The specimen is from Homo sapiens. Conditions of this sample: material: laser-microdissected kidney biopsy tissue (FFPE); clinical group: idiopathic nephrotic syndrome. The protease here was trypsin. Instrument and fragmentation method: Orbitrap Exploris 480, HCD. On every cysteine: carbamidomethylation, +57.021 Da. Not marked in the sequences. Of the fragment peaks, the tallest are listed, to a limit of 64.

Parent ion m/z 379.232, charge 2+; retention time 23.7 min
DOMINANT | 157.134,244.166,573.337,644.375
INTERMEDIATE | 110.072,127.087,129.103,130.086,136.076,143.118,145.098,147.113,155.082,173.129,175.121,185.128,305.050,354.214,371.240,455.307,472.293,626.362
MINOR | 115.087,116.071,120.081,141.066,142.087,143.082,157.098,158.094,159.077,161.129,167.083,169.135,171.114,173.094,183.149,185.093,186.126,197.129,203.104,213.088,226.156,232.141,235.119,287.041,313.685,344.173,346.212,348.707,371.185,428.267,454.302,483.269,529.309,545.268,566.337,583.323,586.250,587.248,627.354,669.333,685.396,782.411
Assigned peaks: 175.121 [y1] | 371.240 [y3] | 472.293 [y4] | 573.337 [y5] | 644.375 [y6] | 185.128 [b2] | 158.094 [y1-17] | 354.214 [y3-17] | 626.362 [y6-18] | 627.354 [y6-17] | 313.685 [y6-18^2] | 157.134 [a2]
Best match: LATTPVR
Confidence: good
Modifications: none | Elemental formula: C33H60N10O10 | Theoretical neutral mass: 756.4494 Da | Share of listed intensity explained: 39% | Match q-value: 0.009 | Precursor neutral mass: 756.449 Da | Residues the ladder does not order: P5-V6